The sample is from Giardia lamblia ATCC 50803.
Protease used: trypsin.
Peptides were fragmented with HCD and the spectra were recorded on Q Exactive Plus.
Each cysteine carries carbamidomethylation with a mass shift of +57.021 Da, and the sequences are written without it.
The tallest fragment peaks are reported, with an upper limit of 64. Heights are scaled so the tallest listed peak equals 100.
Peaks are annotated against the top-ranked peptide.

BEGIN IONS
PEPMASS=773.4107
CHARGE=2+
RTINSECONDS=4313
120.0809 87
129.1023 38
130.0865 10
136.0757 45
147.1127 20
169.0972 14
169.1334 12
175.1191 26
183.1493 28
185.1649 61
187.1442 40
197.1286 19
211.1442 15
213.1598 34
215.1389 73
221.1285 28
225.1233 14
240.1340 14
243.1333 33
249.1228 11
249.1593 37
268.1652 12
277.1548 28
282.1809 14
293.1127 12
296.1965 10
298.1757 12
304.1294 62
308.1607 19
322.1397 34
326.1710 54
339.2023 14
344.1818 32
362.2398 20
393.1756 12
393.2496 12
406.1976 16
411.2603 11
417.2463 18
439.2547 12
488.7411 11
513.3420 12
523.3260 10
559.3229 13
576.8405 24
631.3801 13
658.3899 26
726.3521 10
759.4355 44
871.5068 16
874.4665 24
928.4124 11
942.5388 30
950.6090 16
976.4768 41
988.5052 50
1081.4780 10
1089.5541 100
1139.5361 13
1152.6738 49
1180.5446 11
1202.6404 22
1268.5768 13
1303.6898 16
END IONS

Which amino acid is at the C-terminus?
Residue: arginine (R).

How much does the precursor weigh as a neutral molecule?
Neutral mass: 1544.807 Da; formula: (m/z − 1.00728) × 2.

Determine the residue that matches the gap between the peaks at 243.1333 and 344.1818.
The distance between the peaks is 101.0485, which fits the residue mass of threonine (T), 101.0477.

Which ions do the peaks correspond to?
y1 +R 175.1191
y3 +LE 417.2463
y5 +TI 631.3801
y7 +GA 759.4355
y8 +D 874.4665
y9 +N 988.5052
y10 +T 1089.5541
y11 +I 1202.6404
y12 +T 1303.6898
b2 +EL 243.1333
b3 +T 344.1818
b2-18 225.1233
b3-18 326.1710
b4-18 439.2547
a2 215.1389

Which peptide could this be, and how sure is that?
ELTITNDGATILER (prob. 99%)

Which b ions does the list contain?
b2 and b3.

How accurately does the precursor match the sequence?
The computed m/z is 773.4096; the error is therefore +1.5 ppm.

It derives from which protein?
T-complex protein 1 subunit epsilon (GL50803_0011992, E2RTV1, Giardia intestinalis), residues 73 to 86.